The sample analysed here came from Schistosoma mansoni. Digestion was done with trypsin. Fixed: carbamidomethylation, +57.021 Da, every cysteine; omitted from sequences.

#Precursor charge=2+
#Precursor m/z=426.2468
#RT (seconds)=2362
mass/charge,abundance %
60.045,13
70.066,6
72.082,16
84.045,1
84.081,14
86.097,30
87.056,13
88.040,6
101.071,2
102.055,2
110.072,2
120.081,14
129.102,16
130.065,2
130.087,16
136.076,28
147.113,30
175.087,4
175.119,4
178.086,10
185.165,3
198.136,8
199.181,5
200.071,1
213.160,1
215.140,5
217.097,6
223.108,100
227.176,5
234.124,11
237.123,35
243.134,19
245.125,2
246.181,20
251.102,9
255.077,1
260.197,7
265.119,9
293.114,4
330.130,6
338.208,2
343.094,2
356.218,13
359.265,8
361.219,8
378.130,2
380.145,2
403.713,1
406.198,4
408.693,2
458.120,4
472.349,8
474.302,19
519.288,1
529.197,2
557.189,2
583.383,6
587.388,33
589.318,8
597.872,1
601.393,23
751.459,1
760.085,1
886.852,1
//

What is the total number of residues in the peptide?
Length: 7 residues.

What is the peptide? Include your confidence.
SYELIVK - 99%

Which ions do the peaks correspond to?
ion	m/z
a1	60.05
imm V	72.08
imm E-H2O	84.05
imm K-NH3	84.08
imm L/I	86.10
imm E	102.06
y1-H2O	129.10
y1-NH3	130.09
imm Y	136.08
y1	147.11
internal IV-CO	185.17
internal LI-CO	199.18
internal IV	213.16
internal EL-CO	215.14
a2	223.11
internal LI	227.18
internal EL	243.13
y2	246.18
b2	251.10
internal YE-CO	265.12
internal YE	293.11
internal ELI-H2O	338.21
internal ELI	356.22
y3	359.27
b3	380.15
internal YEL	406.20
y4	472.35
y5-H2O	583.38
y5	601.39